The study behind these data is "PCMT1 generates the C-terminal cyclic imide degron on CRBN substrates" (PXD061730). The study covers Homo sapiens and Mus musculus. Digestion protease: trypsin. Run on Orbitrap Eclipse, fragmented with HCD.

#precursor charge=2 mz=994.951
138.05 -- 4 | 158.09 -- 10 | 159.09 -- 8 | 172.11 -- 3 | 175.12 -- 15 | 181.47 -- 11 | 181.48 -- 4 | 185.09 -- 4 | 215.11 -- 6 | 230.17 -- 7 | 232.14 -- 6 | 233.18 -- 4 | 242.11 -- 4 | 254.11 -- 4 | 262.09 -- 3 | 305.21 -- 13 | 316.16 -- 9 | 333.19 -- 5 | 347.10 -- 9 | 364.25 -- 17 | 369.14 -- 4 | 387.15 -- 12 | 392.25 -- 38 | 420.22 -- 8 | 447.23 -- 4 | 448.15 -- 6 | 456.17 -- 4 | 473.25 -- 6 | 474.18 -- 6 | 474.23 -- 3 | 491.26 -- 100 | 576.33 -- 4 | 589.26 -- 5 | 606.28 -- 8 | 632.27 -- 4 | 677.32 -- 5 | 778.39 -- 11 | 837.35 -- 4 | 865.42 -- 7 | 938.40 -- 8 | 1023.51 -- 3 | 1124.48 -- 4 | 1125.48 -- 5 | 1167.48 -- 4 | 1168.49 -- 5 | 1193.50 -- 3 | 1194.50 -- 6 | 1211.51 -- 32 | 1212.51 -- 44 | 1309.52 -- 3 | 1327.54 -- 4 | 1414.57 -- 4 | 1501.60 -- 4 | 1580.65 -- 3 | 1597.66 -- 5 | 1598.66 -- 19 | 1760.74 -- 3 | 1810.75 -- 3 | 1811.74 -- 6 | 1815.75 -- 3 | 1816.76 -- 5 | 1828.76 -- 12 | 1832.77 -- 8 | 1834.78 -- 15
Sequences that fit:
1) [TMTpro]-SPSSDSWTC[Carbamidomethyl]ADASTGR (99%)
Modifications: a TMTpro tag on the N-terminus and carbamidomethylation on C9
Formula: C74[13C]7H126N22[15N]2O32S
Theoretical neutral mass: 1987.8866 Da
Intensity explained: 73%
Bond coverage: 13 of 15
Protein: ADP-ribosylation factor GTPase-activating protein 1 (Arfgap1, Q9EPJ9)
Protein positions: 342-357
Organism: Mus musculus
Observed mass: 1987.887 Da
Order not shown by the fragments: P2-S3, S4-D5
Fragment annotation: y1+ +R at 175.12; y2+ +G at 232.14; y3+ +T at 333.19; y4+ +S at 420.22; y5+ +A at 491.26; y6+ +D at 606.28; y7+ +A at 677.32; y8+ +C[Carbamidomethyl] at 837.35; y9+ +T at 938.40; y10+ +W at 1124.48; y11+ +S at 1211.51; y15+ at 1597.66; b1+ +[TMTpro]-S at 392.25; b3+ +PS at 576.33; b5+ +SD at 778.39; b6+ +S at 865.42; y1-NH3+ at 158.09; y2-NH3+ at 215.11; y3-NH3+ at 316.16; y5-H2O+ at 473.25; y5-NH3+ at 474.23; y6-NH3+ at 589.26; y11-H2O+ at 1193.50; y12-NH3+ at 1309.52; a1+ at 364.25; PS internal at 185.09; TC[Carbamidomethyl] internal at 262.09; C[Carbamidomethyl]AD internal at 347.10; PSSD internal at 387.15; TC[Carbamidomethyl]AD internal at 448.15; PSSDS internal at 474.18; imm. W at 159.09; tag ion at 305.21; y10+ isotope at 1125.48; y11+ isotope at 1212.51